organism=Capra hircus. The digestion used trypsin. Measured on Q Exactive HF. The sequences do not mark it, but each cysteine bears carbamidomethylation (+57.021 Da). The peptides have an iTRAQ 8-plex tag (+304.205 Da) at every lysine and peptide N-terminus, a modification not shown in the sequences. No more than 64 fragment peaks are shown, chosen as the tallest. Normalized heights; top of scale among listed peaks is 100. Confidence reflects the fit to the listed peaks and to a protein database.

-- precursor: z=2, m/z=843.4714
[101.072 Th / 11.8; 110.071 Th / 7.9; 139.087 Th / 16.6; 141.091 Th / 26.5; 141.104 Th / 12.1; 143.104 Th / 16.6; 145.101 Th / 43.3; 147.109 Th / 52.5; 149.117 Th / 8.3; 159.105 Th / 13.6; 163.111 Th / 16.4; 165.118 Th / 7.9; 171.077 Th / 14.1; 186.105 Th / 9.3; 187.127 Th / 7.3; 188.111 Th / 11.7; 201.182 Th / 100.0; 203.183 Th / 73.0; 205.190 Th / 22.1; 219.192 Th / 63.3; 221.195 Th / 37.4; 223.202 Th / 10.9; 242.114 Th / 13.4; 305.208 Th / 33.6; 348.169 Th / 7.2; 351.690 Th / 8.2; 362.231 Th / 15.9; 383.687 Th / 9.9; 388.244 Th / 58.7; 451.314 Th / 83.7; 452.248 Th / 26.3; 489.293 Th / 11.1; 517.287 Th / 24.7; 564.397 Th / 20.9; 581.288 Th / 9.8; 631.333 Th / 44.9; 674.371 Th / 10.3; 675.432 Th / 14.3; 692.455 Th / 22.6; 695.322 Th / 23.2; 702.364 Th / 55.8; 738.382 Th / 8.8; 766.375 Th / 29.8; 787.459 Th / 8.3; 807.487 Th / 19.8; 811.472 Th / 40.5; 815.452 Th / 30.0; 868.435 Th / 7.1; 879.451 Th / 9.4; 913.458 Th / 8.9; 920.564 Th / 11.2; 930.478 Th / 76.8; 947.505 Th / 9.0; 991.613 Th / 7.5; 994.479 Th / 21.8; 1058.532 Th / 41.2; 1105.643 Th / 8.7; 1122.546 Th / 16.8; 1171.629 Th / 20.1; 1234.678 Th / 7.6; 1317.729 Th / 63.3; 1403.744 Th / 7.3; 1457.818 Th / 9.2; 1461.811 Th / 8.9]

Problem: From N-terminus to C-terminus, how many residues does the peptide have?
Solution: 9 residues in total.

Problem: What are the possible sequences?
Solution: M(+15.99)ENALDQLK
Estimated confidence: almost certain

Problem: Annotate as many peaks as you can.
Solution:
* 101.072 = imm(Q)
* 451.314 = y1
* 452.248 = b1
* 517.287 = b2-CH4SO
* 564.397 = y2
* 581.288 = b2
* 631.333 = b3-CH4SO
* 675.432 = y3-NH3
* 692.455 = y3
* 695.322 = b3
* 702.364 = b4-CH4SO
* 766.375 = b4
* 807.487 = y4
* 811.472 = precursor-CH4SO(2+)
* 815.452 = b5-CH4SO
* 879.451 = b5
* 920.564 = y5
* 930.478 = b6-CH4SO
* 991.613 = y6
* 994.479 = b6
* 1058.532 = b7-CH4SO
* 1105.643 = y7
* 1122.546 = b7
* 1234.678 = y8